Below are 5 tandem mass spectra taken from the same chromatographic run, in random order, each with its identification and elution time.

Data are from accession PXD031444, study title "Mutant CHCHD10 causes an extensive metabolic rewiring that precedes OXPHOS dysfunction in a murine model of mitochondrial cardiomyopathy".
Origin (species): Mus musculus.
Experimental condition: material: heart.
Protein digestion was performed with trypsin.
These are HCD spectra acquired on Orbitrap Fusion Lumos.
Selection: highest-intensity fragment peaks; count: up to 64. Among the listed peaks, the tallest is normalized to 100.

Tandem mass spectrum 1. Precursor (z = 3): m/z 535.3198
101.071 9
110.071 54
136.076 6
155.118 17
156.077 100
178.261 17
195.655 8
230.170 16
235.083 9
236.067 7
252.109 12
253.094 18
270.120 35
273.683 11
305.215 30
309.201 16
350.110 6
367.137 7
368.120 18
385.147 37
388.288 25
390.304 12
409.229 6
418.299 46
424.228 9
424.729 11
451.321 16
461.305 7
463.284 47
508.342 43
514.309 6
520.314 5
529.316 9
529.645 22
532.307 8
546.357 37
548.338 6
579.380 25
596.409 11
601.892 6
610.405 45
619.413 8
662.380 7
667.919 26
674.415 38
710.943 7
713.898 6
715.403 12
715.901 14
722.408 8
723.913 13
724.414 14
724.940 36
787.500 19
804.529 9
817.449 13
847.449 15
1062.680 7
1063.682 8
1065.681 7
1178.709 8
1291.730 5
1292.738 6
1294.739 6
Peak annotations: 156.077 (y1 +H); 270.120 (y2 +N); 385.147 (y3 +N(deam)); 817.449 (y4 +K(tmtpro)); 409.229 (y4(2+)); 418.299 (b1 +(tmtpro)-I); 546.357 (b2 +Q); 674.415 (b3 +Q); 787.500 (b4 +L); 610.405 (b5(2+) +K(tmtpro)); 667.919 (b6(2+) +N(deam)); 724.940 (b7(2+) +N); 252.109 (y2-18); 253.094 (y2-17); 367.137 (y3-18); 368.120 (y3-17); 601.892 (b5-17(2+)); 390.304 (a1); 529.316 (parent-18(3+)); 529.645 (parent-17(3+)); 548.338 (internal K(tmtpro)N(deam)); 662.380 (internal K(tmtpro)N(deam)N); 101.071 (Q immonium); 110.071 (H immonium); 305.215 (cleaved tag)
Best match: (tmtpro)-IQQLK(tmtpro)N(deam)NH
Certainty: confident, 99%
Recorded at 34.2 min

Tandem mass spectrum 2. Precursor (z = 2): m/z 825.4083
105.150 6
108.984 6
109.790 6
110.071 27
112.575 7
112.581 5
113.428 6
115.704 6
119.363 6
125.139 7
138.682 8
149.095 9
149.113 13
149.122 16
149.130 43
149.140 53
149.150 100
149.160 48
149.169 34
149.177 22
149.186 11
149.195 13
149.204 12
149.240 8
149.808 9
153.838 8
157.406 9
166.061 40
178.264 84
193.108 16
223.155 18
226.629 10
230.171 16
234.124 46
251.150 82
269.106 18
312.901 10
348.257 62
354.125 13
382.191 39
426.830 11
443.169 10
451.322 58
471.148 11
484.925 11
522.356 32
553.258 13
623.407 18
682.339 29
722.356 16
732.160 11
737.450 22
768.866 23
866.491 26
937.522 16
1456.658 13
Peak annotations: 451.322 (y1 +K(tmtpro)); 522.356 (y2 +A); 623.407 (y3 +T); 737.450 (y4 +N); 866.491 (y5 +E); 937.522 (y6 +A); 768.866 (y11(2+)); 251.150 (b2 +IH); 382.191 (b3 +M); 553.258 (b5 +GN); 223.155 (a2); 110.071 (H immonium)
Best match: IHMGNC(cam)AENTAK(tmtpro)
Certainty: confident, 99%
Recorded at 14.8 min

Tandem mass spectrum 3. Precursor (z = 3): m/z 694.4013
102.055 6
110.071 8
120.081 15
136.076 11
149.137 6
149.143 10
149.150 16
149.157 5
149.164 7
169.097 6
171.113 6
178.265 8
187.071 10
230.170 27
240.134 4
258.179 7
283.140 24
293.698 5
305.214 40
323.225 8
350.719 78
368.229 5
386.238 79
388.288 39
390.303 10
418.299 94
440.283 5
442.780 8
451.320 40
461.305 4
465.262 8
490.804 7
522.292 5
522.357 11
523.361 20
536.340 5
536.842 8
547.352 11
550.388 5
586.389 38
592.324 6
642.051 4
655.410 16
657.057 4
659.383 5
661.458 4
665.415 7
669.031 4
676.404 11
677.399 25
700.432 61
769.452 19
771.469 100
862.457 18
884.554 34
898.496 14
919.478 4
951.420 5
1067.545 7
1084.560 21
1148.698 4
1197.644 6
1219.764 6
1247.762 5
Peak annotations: 655.410 (y3 +K(tmtpro)GF); 769.452 (y4 +N); 898.496 (y5 +E); 1084.560 (y7 +GE); 1197.644 (y8 +L); 418.299 (b1 +(tmtpro)-L); 586.389 (b3 +PA); 700.432 (b4 +N); 771.469 (b5 +A); 884.554 (b6 +L); 390.303 (a1); 283.140 (internal PAN); 102.055 (E immonium); 120.081 (F immonium); 305.214 (cleaved tag)
Best match: (tmtpro)-LPANALLGEENK(tmtpro)GF
Certainty: confident, 99%
Recorded at 82.1 min

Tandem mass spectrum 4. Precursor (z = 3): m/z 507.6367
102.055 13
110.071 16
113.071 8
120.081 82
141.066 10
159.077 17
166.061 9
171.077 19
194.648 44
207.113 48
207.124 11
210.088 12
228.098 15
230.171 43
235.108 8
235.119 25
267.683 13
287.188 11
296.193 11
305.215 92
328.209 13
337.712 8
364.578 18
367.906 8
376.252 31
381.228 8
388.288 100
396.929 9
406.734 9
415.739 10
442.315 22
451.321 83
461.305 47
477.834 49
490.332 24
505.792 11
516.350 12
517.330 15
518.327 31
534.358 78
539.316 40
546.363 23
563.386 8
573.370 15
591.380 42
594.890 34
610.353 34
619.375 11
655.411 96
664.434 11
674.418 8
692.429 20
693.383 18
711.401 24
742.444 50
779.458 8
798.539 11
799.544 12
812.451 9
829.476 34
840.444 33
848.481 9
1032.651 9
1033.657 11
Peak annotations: 451.321 (y1 +K(tmtpro)); 655.411 (y3 +FG); 328.209 (y3(2+)); 742.444 (y4 +S); 829.476 (y5 +S); 534.358 (b2 +TK(tmtpro)); 267.683 (b2(2+)); 591.380 (b3 +G); 296.193 (b3(2+)); 692.429 (b4 +T); 779.458 (b5 +S); 490.332 (y2-18); 812.451 (y5-17); 516.350 (b2-18); 517.330 (b2-17); 573.370 (b3-18); 287.188 (b3-18(2+)); 674.418 (b4-18); 337.712 (b4-18(2+)); 381.228 (b5-18(2+)); 848.481 (b6-18); 563.386 (a3); 664.434 (a4); 120.081 (F immonium); 305.215 (cleaved tag)
Best match: TK(tmtpro)GTSSFGK(tmtpro)
Certainty: confident, 99%
Recorded at 21.9 min

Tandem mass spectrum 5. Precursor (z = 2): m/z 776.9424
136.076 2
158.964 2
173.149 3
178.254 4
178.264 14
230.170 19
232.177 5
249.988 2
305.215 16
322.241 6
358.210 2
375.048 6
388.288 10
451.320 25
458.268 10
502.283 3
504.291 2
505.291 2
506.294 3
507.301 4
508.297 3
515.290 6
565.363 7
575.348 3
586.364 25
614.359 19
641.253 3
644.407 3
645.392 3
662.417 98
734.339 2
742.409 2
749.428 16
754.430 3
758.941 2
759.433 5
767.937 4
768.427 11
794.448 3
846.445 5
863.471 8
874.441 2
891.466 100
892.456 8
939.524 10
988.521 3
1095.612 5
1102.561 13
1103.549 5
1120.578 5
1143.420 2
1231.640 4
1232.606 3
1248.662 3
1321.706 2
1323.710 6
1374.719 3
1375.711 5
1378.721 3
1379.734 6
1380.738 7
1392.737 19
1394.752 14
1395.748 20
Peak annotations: 451.320 (y1 +K(tmtpro)); 565.363 (y2 +N); 662.417 (y3 +P); 939.524 (y5 +YN); 1095.612 (y7 +GV); 458.268 (b1 +(tmtpro)-H(ox)); 515.290 (b2 +G); 614.359 (b3 +V); 891.466 (b5 +YN); 988.521 (b6 +P); 1102.561 (b7 +N); 644.407 (y3-18); 645.392 (y3-17); 759.433 (y4-17); 874.441 (b5-17); 586.364 (a3); 863.471 (a5); 767.937 (parent-18(2+)); 768.427 (parent-17(2+)); 136.076 (Y immonium); 305.215 (cleaved tag)
Best match: (tmtpro)-H(ox)GVYNPNK(tmtpro)
Certainty: fairly confident, 90%
Recorded at 27.4 min